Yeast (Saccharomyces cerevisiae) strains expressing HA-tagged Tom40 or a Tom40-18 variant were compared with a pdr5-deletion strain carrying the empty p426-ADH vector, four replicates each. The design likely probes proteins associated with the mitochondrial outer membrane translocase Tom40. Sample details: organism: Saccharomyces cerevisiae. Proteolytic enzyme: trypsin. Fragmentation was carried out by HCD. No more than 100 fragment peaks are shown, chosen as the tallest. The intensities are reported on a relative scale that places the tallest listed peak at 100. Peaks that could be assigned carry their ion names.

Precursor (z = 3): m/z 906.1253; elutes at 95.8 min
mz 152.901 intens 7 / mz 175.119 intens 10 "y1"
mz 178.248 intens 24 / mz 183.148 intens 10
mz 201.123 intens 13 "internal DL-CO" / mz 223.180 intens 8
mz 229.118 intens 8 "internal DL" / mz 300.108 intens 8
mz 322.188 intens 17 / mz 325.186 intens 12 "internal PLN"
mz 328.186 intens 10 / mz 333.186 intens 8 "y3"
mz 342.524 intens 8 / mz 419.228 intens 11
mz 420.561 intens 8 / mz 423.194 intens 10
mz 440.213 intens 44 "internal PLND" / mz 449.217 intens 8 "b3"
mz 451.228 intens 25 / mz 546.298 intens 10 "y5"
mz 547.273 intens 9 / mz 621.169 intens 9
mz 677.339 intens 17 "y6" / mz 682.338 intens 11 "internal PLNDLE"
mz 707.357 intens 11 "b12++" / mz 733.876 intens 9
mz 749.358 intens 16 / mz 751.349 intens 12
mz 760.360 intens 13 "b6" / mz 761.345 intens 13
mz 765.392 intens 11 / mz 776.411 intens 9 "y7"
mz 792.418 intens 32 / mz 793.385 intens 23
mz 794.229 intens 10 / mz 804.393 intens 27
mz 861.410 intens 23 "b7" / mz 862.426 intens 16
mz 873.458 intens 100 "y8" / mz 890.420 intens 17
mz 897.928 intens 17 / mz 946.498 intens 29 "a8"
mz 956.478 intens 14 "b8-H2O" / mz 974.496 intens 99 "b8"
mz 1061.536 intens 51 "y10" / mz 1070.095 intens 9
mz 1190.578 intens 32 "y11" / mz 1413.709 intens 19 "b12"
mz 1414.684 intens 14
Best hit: EYRPVDTIPLNDLESTPVMVNSAR
P(correct): 99%
Theoretical neutral mass: 2715.3538 Da | Explained intensity: 58% | Neutral mass: 2715.354 Da